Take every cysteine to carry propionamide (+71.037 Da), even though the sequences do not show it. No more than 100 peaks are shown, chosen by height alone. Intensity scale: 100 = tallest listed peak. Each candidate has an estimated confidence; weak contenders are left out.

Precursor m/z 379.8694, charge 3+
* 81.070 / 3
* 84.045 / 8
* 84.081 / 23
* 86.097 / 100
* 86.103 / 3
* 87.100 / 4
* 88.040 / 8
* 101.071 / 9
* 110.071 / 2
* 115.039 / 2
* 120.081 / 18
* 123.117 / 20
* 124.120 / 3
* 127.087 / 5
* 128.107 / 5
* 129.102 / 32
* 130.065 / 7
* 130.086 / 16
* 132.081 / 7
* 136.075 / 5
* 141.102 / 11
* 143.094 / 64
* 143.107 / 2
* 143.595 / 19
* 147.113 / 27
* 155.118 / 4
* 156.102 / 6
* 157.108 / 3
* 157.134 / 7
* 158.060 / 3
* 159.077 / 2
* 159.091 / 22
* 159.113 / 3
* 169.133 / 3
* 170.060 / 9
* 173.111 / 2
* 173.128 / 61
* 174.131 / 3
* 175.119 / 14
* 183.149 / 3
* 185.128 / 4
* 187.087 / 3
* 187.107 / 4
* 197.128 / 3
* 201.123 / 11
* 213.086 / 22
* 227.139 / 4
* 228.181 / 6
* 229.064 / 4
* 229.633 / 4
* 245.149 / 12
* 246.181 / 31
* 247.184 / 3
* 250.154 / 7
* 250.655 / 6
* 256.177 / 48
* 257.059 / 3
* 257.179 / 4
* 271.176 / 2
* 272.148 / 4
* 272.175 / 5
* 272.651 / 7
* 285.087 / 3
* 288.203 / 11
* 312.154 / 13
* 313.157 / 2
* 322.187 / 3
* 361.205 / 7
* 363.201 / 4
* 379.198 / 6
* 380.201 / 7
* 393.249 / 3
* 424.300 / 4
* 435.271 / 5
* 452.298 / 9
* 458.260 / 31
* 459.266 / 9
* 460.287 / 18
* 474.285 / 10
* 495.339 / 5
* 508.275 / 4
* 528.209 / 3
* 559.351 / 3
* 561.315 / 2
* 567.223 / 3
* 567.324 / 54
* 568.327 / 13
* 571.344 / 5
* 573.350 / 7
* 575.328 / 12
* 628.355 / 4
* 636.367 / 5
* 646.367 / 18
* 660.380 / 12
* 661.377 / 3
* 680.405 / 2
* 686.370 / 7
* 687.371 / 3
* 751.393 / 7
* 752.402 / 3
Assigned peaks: 147.113 -> y1, 246.181 -> y2, 393.249 -> y3, 197.128 -> y3 2+, 508.275 -> y4, 636.367 -> y5, 751.393 -> y6, 201.123 -> b2, 129.102 -> y1-H2O, 130.086 -> y1-NH3, 173.128 -> a2, 84.081 -> Imm-K-NH3, 88.040 -> Imm-D, 120.081 -> Imm-F, 159.091 -> Imm-W, 174.131 -> a2 isotope, 247.184 -> y2 isotope, 752.402 -> y6 isotope
Candidate: TVWDKDFVK (confident)
Mods: none
Chemical formula: C54H80N12O15
Cleavages seen: 7 of 8
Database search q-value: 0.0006
Protein: SKP1 component dimerisation domain-containing protein (PCOR1465_LOCUS1460, A0A7S1HR93)
Neutral mass: 1136.586 Da
Order not fixed by the main ion series: T1-V2
Another precursor seems to contribute: RVPVDLPDVK (3+, m/z 379.89): 256.177 -> b2, 361.205 -> y3, 452.298 -> b4, 458.260 -> y4, 567.324 -> b5, 571.344 -> y5, 680.405 -> b6, 686.370 -> y6

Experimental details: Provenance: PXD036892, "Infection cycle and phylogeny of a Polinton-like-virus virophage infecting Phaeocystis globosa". The sample: method: Q Exactive HF. Protein cleavage by trypsin. Ion dissociation was performed by HCD.